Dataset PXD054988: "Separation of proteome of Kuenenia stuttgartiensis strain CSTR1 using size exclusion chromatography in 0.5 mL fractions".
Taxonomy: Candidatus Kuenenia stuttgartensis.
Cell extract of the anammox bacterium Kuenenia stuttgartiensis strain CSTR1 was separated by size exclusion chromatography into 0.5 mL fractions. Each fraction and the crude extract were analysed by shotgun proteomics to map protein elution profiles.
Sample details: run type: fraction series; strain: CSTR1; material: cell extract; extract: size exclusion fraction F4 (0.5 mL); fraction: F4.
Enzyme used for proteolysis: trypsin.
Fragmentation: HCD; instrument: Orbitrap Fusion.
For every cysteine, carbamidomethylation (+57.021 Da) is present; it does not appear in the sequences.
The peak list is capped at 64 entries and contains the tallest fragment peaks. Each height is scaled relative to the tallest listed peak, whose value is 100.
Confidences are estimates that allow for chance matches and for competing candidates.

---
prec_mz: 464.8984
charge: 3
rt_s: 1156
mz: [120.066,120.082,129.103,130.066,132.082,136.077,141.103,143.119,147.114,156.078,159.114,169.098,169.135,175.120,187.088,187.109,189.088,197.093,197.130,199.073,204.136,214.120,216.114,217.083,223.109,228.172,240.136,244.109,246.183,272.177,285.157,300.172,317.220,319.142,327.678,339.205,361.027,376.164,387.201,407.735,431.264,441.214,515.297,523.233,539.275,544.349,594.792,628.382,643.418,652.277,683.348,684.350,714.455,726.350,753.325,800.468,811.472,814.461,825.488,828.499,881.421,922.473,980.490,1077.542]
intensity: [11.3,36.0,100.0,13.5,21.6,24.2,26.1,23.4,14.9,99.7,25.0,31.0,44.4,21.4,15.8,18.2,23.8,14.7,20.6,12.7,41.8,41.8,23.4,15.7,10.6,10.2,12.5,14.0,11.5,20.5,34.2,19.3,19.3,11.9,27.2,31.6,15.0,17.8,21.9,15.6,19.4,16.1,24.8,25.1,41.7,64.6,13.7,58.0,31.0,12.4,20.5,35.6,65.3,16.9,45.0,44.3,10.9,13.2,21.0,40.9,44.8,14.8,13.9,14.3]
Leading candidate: VSEPVKTEFGYH (prob. 0.99)
Calculated mass: 1391.6721 Da | Precursor mass error: +0.9 ppm | Matched intensity: 28% | Bond coverage: 10 of 11 | Observed mass: 1391.673 Da
What each peak is:
156.08: y1
753.33: y6
881.42: y7
539.28: y9++
120.08: immonium F
169.10: b2-H2O
523.23: y4
159.11: a2
136.08: immonium Y
187.11: b2
376.16: y3
441.21: y7++
1077.54: y9
980.49: y8
594.79: y10-H2O++
652.28: y5
319.14: y2